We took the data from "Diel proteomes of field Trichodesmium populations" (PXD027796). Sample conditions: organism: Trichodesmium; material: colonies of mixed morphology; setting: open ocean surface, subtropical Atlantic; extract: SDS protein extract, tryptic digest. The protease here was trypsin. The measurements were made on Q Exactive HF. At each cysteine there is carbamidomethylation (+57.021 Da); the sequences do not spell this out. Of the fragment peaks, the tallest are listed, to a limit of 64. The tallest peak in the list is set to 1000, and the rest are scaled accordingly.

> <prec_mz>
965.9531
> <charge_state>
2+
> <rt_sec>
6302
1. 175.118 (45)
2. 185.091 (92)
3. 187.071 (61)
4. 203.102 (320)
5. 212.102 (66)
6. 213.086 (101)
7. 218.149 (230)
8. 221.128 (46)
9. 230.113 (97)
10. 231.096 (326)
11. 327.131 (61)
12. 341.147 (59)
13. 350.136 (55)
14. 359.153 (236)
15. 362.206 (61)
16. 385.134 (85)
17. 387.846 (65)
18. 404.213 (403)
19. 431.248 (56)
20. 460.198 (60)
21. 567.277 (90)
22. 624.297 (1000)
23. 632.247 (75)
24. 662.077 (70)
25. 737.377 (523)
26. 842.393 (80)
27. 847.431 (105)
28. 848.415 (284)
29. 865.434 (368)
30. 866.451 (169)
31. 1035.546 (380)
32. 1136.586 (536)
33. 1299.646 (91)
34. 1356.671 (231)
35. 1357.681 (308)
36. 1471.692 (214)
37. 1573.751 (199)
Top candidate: TEQTDGYTAVQIGYGEAK 99%
Modifications: none; Monoisotopic mass: 1929.8956 Da; Precursor error: -2.0 ppm; Cleavages seen: 13 of 17; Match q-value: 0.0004; Measured neutral mass: 1929.892 Da; Order taken from the database: T1-E2, A9-V10, G15-E16, A17-K18
Fragment assignments: 218.149 = y2, 404.213 = y4, 567.277 = y5, 624.297 = y6, 737.377 = y7, 865.434 = y8, 1035.546 = y10, 1136.586 = y11, 1299.646 = y12, 1356.671 = y13, 1471.692 = y14, 231.096 = b2, 359.153 = b3, 460.198 = b4, 632.247 = b6, 847.431 = y8-H2O, 848.415 = y8-NH3, 842.393 = y16-NH3²⁺, 213.086 = b2-H2O, 341.147 = b3-H2O, 203.102 = a2, 187.071 = int. GE, 212.102 = int. QT-H2O, 230.113 = int. QT, 1357.681 = y13 M+1